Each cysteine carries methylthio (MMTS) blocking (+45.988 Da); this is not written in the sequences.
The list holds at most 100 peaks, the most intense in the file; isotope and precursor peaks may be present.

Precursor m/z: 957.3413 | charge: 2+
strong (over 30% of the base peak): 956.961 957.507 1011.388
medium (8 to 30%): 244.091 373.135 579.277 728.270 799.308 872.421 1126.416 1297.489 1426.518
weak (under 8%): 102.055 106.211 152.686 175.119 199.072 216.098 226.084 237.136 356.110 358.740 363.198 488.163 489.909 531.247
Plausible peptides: {"NEEDEGNDPDACSETSR": "very strong, 99%"}
Molecular formula: C70H108N22O37S2 | Theoretical neutral mass: 1912.6687 Da | Mass error: -0.3 ppm | Cleavages seen: 11 of 16 | Source protein: Heterogeneous nuclear ribonucleoprotein D0 isoform X1 (HNRNPD, A0AAD8LU24) | Position in protein: 53-69 | Residues the ladder does not order: N1-E2, G6-N7, P9-D10, S13-E14, T15-S16
Annotated peaks:
- 1011.388: y9
- 1297.489: y12
- 799.308: y7
- 244.091: b2
- 1126.416: y10
- 1426.518: y13
- 579.277: y5
- 373.135: b3
- 728.270: y6
- 175.119: y1
- 356.110: b3-NH3
- 216.098: a2
- 488.163: b4
- 102.055: E immonium
- 363.198: y3
- 226.084: b2-H2O

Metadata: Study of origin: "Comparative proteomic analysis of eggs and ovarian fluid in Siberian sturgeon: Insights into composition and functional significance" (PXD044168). Source organism: Acipenser baerii. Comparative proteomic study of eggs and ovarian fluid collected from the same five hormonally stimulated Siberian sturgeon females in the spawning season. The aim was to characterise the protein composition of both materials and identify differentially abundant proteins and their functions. Digested with trypsin. Acquired on Orbitrap Exploris 480.